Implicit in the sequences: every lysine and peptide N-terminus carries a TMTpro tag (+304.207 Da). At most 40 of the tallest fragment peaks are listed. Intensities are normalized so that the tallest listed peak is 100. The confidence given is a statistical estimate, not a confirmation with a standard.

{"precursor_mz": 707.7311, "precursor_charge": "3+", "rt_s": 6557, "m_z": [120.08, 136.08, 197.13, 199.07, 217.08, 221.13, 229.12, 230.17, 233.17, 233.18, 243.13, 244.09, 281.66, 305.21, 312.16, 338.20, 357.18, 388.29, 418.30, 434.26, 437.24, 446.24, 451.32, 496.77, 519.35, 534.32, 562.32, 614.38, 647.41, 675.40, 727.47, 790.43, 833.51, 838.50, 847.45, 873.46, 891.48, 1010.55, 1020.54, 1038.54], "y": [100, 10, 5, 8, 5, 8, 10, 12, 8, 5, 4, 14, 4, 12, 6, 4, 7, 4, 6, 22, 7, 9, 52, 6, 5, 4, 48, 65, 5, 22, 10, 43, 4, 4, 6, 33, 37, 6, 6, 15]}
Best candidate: EQLDTFIDQLYK, 99%
Share of listed intensity explained: 84% | Backbone bonds with an ion: 9 of 11 | From protein: Protein-lysine N-trimethyltransferase SMYD5 (Smyd5, D3ZII8) | Species: Rattus norvegicus
Assignments: 451.32 y1; 614.38 y2; 727.47 y3; 434.26 b1; 562.32 b2; 675.40 b3; 790.43 b4; 891.48 b5; 1038.54 b6; 838.50 y4-NH3; 873.46 b5-H2O; 1020.54 b6-H2O; 534.32 a2; 647.41 a3; 1010.55 a6; 199.07 internal DT-H2O; 217.08 internal DT; 229.12 internal LD; 244.09 internal DQ; 357.18 internal QLD; 120.08 immonium F; 136.08 immonium Y; 305.21 intact tag

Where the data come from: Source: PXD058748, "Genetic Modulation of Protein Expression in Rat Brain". The sample was taken from Rattus norvegicus. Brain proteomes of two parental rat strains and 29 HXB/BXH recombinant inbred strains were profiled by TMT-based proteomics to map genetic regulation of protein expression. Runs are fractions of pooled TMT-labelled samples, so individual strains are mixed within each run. The sample: material: whole brain. The protein sample was treated with trypsin for digestion. Data were collected with HCD fragmentation on Orbitrap Fusion.